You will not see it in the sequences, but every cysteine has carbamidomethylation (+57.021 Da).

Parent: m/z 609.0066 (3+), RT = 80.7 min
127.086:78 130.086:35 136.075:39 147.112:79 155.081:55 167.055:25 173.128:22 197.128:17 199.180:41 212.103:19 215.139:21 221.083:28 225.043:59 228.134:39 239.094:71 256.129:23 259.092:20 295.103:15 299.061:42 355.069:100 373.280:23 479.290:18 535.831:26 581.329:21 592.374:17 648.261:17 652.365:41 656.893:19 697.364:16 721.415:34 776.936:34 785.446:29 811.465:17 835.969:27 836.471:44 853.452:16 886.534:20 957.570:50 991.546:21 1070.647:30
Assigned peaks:
147.112  y1
373.280  y3
886.534  y7
957.570  y8
479.290  y8 2+
1070.647  y9
535.831  y9 2+
592.374  y10 2+
656.893  y11 2+
721.415  y12 2+
785.446  y13 2+
835.969  y14 2+
155.081  b2
256.129  b3
130.086  y1-NH3
776.936  y13-NH3 2+
127.086  a2
228.134  a3
259.092  int(EE)
836.471  y14 2+ iso1
Top candidate: GPTQEELLAEIRDLLK
Match confidence: secure, 99%
Close rivals: n/a
Mods: none; Calculated monoisotopic mass: 1823.9993 Da; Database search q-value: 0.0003; Stretches of unproven order: G1-P2, E10-D13

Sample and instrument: The digesting enzyme was trypsin. Instrument: Q Exactive HF.